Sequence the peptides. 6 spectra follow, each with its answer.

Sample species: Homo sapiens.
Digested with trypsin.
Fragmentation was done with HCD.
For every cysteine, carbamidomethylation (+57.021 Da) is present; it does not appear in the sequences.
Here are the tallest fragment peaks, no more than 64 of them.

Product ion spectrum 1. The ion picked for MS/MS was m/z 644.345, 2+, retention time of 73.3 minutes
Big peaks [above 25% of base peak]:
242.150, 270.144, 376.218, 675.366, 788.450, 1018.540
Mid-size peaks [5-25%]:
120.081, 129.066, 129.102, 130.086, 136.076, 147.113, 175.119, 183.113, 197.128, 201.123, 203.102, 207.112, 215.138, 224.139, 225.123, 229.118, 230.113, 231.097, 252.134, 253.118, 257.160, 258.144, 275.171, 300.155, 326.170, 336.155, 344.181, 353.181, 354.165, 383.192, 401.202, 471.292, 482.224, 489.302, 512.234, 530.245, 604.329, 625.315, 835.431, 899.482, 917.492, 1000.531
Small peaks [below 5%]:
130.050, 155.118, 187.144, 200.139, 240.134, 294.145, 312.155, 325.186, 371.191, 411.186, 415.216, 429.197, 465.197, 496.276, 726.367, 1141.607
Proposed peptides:
1. (ac)-NITEIADLTQK (99%)
Elemental formula: C55H94N14O21
Calculated mass: 1286.6718 Da
Backbone bonds with an ion: 9 of 10
Taxon: Homo sapiens
Assignments: 242.150 is a2; 1018.540 is y9; 675.366 is y6; 788.450 is y7; 376.218 is y3; 270.144 is b2; 489.302 is y4; 917.492 is y8; 252.134 is b2-18; 231.097 is TE internal; 604.329 is y5; 201.123 is DL-28 internal; 258.144 is y2-17; 275.171 is y2; 353.181 is b3-18; 300.155 is IAD internal; 344.181 is ITE internal; 129.102 is y1-18; 129.066 is a1; 147.113 is y1; 257.160 is y2-18; 197.128 is IT-18 internal; 471.292 is y4-18; 482.224 is b4-18; 230.113 is TQ internal; 253.118 is b2-17; 1000.531 is y9-18; 203.102 is TE-28 internal; 215.138 is IT internal; 899.482 is y8-18; 354.165 is b3-17; 326.170 is ITE-18 internal; 401.202 is ADLT internal; 229.118 is DL internal; 130.086 is y1-17; 371.191 is b3; 429.197 is EIAD internal; 415.216 is TEIA internal; 187.144 is IT-28 internal

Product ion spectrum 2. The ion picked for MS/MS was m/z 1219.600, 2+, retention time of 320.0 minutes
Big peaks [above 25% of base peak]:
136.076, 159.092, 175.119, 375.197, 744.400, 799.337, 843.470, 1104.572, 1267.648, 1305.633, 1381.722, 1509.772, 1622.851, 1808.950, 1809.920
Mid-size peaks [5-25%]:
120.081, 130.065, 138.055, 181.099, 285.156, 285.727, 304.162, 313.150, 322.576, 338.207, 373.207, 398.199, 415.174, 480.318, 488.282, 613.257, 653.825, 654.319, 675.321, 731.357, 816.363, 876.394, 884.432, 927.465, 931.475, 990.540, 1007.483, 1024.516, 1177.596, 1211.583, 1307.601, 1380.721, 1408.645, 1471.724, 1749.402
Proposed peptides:
1. SGSVANNWIEIYNFVQQLAER (90%)
Elemental formula: C109H164N30O34
Calculated mass: 2437.2026 Da
Backbone bonds with an ion: 13 of 20
Taxon: Homo sapiens
Assignments: 1267.648 is y10; 1509.772 is y12; 1622.851 is y13; 1104.572 is y9; 744.400 is y6; 175.119 is y1; 375.197 is y3; 799.337 is b8-17; 159.092 is Imm-W; 843.470 is y7; 136.076 is Imm-Y; 1808.950 is y14; 1380.721 is y11; 120.081 is Imm-F; 990.540 is y8; 304.162 is y2; 415.174 is NNW internal; 613.257 is b7-17; 816.363 is b8; 285.156 is VAN internal; 313.150 is b4-18; 488.282 is y4

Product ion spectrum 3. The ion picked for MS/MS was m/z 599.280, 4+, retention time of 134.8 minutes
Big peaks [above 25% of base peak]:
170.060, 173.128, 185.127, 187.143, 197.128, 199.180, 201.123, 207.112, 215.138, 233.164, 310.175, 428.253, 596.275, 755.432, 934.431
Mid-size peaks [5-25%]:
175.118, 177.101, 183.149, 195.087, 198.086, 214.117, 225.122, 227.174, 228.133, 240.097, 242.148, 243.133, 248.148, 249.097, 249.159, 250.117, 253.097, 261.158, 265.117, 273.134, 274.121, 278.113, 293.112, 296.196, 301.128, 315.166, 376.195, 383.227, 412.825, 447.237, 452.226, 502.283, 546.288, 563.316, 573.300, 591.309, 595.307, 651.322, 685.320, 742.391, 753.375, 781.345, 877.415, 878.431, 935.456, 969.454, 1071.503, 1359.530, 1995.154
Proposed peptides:
1. LTVNYEQCASGVHGPEGFHYK via the M+1 peak (90%)
Elemental formula: C106H153N29O33S
Calculated mass: 2392.0906 Da
Backbone bonds with an ion: 9 of 20
Taxon: Homo sapiens
Assignments: 934.431 is y8; 310.175 is y2; 215.138 is b2; 187.143 is a2; 428.253 is b4; 197.128 is b2-18; 1071.503 is y9; 651.322 is y5; 877.415 is y7; 573.300 is b5-18; 563.316 is a5; 591.309 is b5; 296.196 is b3-18; 315.166 is TVN internal; 447.237 is y3

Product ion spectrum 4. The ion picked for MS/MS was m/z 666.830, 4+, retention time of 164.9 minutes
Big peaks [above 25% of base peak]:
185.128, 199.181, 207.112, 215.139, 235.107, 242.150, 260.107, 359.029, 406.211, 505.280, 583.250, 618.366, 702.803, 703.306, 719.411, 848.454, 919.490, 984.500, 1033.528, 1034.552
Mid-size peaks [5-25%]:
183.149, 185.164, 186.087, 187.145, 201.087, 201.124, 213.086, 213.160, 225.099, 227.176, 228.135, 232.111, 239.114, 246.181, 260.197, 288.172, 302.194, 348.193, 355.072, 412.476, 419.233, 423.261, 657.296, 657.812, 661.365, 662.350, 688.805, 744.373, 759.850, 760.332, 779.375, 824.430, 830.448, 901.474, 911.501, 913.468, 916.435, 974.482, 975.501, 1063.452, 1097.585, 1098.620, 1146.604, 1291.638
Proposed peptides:
1. KDDSHPVHVDNCILNAETLVCVK via the M+1 peak (90%)
Elemental formula: C112H183N33O38S2
Calculated mass: 2662.2843 Da
Backbone bonds with an ion: 13 of 22
Taxon: Homo sapiens
Assignments: 406.211 is y3; 719.411 is y6; 505.280 is y4; 919.490 is y8; 1033.528 is y9; 618.366 is y5; 848.454 is y7; 583.250 is b5; 703.306 is b12^2 M+1; 702.803 is b12^2; 779.375 is b7; 830.448 is y7-18; 1146.604 is y10; 916.435 is b8; 246.181 is y2; 901.474 is y8-18

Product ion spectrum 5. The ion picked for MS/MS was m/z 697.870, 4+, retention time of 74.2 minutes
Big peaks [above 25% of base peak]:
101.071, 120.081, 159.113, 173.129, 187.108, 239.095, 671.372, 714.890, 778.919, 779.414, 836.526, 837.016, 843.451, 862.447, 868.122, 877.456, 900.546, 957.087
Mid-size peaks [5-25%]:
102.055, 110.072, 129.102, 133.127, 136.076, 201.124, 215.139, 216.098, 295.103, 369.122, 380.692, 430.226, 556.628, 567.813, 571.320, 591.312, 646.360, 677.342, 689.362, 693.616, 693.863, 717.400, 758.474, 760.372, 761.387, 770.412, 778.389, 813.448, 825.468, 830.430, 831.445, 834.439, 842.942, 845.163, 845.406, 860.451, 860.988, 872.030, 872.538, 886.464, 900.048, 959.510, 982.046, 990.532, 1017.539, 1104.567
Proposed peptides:
1. SVLDRLEGFSQQSSIHNVLEAFRR (90%)
Elemental formula: C121H194N38O38
Calculated mass: 2787.4416 Da
Backbone bonds with an ion: 9 of 23
Taxon: Homo sapiens
Assignments: 159.113 is a2; 714.890 is y12^2; 120.081 is Imm-F; 877.456 is y15-18^2; 868.122 is y22^3; 779.414 is y13^2 M+1; 778.919 is y13^2; 187.108 is b2; 671.372 is y11^2; 101.071 is Imm-Q; 173.129 is SI-28 internal; 843.451 is y14^2 M+1; 1017.539 is b9; 886.464 is y15^2; 813.448 is b7; 693.863 is p-17^4 M+1; 770.412 is y13-17^2; 571.320 is b5; 834.439 is y14-17^2; 201.124 is SI internal; 1104.567 is b10; 693.616 is p-17^4; 842.942 is y14^2; 591.312 is y15^3; 216.098 is SQ internal; 830.430 is y21^3; 110.072 is Imm-H; 102.055 is Imm-E

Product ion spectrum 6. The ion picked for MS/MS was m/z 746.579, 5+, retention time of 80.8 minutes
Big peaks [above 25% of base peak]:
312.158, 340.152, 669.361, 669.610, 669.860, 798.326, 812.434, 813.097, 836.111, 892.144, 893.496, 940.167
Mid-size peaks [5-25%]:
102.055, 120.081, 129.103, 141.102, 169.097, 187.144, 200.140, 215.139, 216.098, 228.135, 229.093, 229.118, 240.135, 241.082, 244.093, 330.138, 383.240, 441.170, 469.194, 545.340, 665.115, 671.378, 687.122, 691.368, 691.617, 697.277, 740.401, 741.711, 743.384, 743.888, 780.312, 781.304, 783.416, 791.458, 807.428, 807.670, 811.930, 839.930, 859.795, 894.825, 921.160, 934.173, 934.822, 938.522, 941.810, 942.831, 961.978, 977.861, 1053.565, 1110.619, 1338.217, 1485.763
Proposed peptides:
1. (pyro)-QEVENNTLGSPAASELLEHLKPTYWFSAHLHVK (99%)
Elemental formula: C170H254N44O51
Calculated mass: 3727.8635 Da
Backbone bonds with an ion: 19 of 32
Taxon: Homo sapiens
Assignments: 892.144 is y23^3; 940.167 is y25^3; 340.152 is b3; 812.434 is y20^3; 312.158 is a3; 836.111 is y21^3; 798.326 is b7; 120.081 is Imm-F; 187.144 is TL-28 internal; 859.795 is y22^3; 743.888 is y12^2 M+1; 229.118 is EV internal; 743.384 is y12^2; 780.312 is b7-18; 241.082 is b2; 977.861 is y26^3; 783.416 is y19^3; 740.401 is y18^3; 169.097 is PA internal; 938.522 is y8; 469.194 is b4; 216.098 is NT internal; 791.458 is y7; 921.160 is y24^3; 781.304 is b7-17; 697.277 is b6; 229.093 is NN internal; 102.055 is Imm-E; 807.428 is y13^2; 215.139 is TL internal; 244.093 is EN internal; 1053.565 is y17^2; 129.103 is y1-18; 330.138 is NNT internal; 1485.763 is y12; 141.102 is PA-28 internal; 383.240 is y3; 240.135 is PAA internal